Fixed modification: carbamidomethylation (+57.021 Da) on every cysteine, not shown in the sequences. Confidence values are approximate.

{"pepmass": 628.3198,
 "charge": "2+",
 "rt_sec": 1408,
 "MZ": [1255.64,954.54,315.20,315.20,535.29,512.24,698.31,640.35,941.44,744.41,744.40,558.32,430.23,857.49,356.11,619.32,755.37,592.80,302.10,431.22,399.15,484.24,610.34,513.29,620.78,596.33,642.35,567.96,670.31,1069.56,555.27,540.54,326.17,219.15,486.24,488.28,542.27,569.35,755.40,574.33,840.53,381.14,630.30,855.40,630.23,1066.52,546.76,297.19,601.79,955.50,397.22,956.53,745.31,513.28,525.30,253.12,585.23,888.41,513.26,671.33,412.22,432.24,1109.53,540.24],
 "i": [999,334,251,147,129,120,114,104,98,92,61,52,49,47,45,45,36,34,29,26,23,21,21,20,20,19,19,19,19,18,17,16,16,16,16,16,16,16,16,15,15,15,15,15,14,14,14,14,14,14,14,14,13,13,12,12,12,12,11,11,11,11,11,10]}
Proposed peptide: ADDPLWKDPAK (99%)
Monoisotopic mass: 1254.6245 Da | Precursor error: +0.5 ppm | Backbone bonds with an ion: 9 of 10 | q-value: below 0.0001 | Protein's organism: Brucella abortus | Measured neutral mass: 1254.625 Da
Assigned peaks: y3 at 315.20; y4 at 430.23; y5 at 558.32; y6 at 744.41; y7 at 857.49; y8 at 954.54; y9 at 1069.56; y9^2 at 535.29; y10^2 at 592.80; b3 at 302.10; b4 at 399.15; b5 at 512.24; b6 at 698.31; b8 at 941.44; b10 at 1109.53; b10^2 at 555.27; y3-18 at 297.19; y4-18 at 412.22; b4-18 at 381.14; a5 at 484.24; p-18^2 at 619.32; p at 1255.64; DPL internal at 326.17; PLWKD internal at 640.35

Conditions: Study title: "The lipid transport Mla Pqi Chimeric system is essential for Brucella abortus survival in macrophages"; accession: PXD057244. The sample was sourced from Brucella abortus. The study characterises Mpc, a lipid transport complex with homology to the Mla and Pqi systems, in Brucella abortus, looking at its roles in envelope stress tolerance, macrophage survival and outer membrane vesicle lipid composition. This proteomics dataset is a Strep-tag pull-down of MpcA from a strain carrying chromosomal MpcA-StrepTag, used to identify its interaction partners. Conditions of this sample: material: cell lysate; extract: Strep-tag affinity pull-down of MpcA (MagStrep XT beads). Proteins were digested with trypsin. Data acquired on timsTOF Pro.